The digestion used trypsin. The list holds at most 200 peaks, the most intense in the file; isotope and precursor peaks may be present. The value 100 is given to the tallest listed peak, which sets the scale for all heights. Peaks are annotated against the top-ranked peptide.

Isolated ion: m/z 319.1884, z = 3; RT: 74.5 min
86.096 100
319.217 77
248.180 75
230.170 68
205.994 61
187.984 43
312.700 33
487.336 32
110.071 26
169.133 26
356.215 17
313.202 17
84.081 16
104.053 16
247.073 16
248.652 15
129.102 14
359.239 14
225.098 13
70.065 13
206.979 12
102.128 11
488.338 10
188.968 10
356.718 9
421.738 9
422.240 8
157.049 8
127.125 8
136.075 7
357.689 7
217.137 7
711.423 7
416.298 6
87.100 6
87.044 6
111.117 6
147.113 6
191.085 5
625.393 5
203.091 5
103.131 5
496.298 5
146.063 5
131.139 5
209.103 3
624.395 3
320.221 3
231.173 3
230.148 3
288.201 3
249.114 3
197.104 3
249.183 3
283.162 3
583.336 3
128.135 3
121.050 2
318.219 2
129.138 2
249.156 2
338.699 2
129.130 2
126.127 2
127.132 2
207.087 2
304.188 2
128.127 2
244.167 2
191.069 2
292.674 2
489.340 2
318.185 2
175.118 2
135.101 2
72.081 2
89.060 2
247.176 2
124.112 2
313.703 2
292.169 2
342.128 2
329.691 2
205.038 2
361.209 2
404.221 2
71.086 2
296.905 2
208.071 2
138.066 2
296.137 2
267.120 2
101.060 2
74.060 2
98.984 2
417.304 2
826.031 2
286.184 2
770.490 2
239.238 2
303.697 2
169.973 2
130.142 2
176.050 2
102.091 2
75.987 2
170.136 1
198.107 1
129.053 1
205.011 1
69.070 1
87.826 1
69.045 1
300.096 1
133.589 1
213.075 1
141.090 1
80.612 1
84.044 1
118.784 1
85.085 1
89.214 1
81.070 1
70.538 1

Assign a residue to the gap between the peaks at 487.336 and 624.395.
The separation is 137.059, consistent with histidine (H) at residue mass 137.059.

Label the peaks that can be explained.
y1 = 147.113, y1++ = 74.060, y3 = 416.298, y4 = 487.336, y5 = 624.395, y5++ = 312.700, y6 = 711.423, y6++ = 356.215, y7++ = 421.738, y1-H2O = 129.102, y2-NH3 = 286.184, y5-NH3++ = 304.188, a2 = 217.137, int. SHA = 296.137, imm. K-NH3 = 84.081, imm. L/I = 86.096, imm. M = 104.053, imm. H = 110.071, imm. K-NH3 isotope = 85.085, imm. L/I isotope = 87.100, y5++ isotope = 313.202, y5++ 2nd isotope = 313.703, y6++ isotope = 356.718, y3 isotope = 417.304, y7++ isotope = 422.240, y4 isotope = 488.338, y4 2nd isotope = 489.340

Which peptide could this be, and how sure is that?
LMSHALRK
Confidence: high, 99%